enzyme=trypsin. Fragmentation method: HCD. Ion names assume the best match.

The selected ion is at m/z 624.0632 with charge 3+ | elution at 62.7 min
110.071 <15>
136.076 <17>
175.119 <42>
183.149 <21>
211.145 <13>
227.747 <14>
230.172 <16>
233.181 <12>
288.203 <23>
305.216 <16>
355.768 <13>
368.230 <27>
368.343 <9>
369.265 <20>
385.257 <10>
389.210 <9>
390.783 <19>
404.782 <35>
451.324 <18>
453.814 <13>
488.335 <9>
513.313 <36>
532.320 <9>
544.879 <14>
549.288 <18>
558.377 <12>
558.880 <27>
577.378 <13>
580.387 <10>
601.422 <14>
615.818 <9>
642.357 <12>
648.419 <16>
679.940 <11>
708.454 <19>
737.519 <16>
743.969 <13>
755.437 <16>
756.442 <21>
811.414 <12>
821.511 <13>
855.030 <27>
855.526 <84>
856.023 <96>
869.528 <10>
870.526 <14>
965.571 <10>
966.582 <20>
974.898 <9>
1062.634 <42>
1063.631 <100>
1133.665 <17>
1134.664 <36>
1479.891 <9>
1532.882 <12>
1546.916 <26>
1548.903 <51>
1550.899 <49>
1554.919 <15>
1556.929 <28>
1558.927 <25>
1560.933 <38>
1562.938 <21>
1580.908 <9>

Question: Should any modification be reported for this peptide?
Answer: Yes, a TMTpro tag on the N-terminus and a TMTpro tag on K1.

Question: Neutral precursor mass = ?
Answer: In daltons, 1869.168, from (m/z − 1.00728) × 3.

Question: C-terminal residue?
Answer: Arginine, i.e. R.

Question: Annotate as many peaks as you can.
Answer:
y1	175.119
y2	288.203
intact tag	305.216
y3-NH3	368.230
b1^2+	369.265
y3	385.257
b2^2+	404.782
y5	513.313
b5^2+	558.377
y6	642.357
b1	737.519
y7	755.437
y9	965.571
y10	1062.634
y11	1133.665

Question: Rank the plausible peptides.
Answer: (+304.21)-K(+304.21)APPLLEGAPLR (99%)

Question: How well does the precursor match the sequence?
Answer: Theory gives m/z 624.0638; the error is then -1.0 ppm.

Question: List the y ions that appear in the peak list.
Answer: y1, y2, y3, y5, y6, y7, y9, y10 and y11.